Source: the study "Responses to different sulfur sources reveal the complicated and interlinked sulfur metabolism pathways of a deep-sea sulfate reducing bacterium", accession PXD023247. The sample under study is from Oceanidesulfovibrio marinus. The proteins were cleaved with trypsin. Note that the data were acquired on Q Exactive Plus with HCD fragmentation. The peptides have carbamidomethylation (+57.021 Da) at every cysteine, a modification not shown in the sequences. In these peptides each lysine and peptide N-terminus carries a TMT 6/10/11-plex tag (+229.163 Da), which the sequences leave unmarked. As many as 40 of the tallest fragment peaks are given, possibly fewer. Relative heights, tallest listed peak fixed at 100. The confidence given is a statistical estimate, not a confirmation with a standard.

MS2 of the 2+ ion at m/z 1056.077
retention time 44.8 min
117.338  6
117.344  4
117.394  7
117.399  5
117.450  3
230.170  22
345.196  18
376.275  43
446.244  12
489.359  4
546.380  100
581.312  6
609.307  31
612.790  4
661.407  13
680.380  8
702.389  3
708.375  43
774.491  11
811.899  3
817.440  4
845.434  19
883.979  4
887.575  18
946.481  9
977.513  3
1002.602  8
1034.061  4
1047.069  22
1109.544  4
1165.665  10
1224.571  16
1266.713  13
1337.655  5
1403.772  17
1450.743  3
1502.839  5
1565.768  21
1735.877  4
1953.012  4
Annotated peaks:
m/z 230.170: intact tag
m/z 345.196: b1
m/z 376.275: y1
m/z 446.244: b2
m/z 489.359: y2
m/z 546.380: y3
m/z 581.312: a3
m/z 609.307: b3
m/z 612.790: b8++
m/z 661.407: y4
m/z 680.380: a4
m/z 702.389: y10++
m/z 708.375: b4
m/z 774.491: y5
m/z 811.899: b12++
m/z 817.440: a5
m/z 845.434: b5
m/z 883.979: y13++
m/z 887.575: y6
m/z 946.481: b6
m/z 1002.602: y7
m/z 1047.069: parent-H2O++
m/z 1109.544: b7
m/z 1165.665: y8
m/z 1224.571: b8
m/z 1266.713: y9
m/z 1337.655: b9
m/z 1403.772: y10
m/z 1450.743: b10
m/z 1502.839: y11
m/z 1565.768: b11
m/z 1735.877: b13
Candidates, best first: {"DTYVHTYDILDGIK": 0.99}
Chemical formula: C91[13C]8H153N19[15N]2O29; Intensity explained: 93%; Bonds covered: 13 of 13; Protein match: Pyruvate:ferredoxin oxidoreductase (nifJ, A0ABX6NC80); Protein positions: 490-503; Species: Oceanidesulfovibrio marinus; Order not fixed by the main ion series: none